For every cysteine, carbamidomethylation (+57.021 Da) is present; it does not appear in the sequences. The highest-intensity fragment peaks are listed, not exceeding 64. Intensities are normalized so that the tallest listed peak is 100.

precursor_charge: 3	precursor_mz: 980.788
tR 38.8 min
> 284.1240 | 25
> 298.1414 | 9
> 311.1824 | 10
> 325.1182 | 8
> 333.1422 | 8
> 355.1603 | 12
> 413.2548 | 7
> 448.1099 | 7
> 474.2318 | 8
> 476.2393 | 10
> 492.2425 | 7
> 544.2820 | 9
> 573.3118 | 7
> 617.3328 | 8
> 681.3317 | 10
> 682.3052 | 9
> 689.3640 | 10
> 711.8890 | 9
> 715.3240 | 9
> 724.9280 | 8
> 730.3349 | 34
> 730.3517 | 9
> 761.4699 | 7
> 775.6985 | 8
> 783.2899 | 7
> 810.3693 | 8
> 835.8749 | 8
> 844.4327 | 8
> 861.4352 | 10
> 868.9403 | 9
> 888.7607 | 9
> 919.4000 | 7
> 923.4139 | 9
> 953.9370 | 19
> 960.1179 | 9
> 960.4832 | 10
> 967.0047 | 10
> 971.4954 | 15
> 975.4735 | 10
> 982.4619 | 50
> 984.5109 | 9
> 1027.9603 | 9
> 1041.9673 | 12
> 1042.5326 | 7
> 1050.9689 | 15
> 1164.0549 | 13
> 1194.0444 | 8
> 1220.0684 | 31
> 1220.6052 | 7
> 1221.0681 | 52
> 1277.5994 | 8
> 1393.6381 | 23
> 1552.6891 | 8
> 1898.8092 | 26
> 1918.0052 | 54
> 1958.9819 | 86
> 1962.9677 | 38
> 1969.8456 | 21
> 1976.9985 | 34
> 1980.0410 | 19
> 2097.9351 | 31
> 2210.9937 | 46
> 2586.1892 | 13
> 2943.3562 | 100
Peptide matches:
1. GPEAFDLLQAMNTGHDGSM(+15.99)GTLHANSPR	high, 90%
Mods: oxidation on M19
Formula: C122H190N38O43S2
Bond coverage: 11 of 27
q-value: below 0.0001
Fragment matches: b3 = 284.1240; int(PEA) = 298.1414; b4 = 355.1603; y5 = 544.2820; y6 = 681.3317; b7 = 730.3349; b9 = 971.4954; b10 = 1042.5326; y23 2+ = 1220.0684; y26 2+ = 1393.6381; y15 = 1552.6891; y18 = 1898.8092; y19 = 1969.8456; y20 = 2097.9351; y21 = 2210.9937; y24 = 2586.1892

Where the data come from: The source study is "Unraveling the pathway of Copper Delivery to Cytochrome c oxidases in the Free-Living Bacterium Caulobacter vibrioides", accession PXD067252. The sample is from Caulobacter vibrioides NA1000. Sample details: strain: NA1000; material: whole cells. Protein digestion was performed with trypsin. Mass spectrometer used: timsTOF Pro.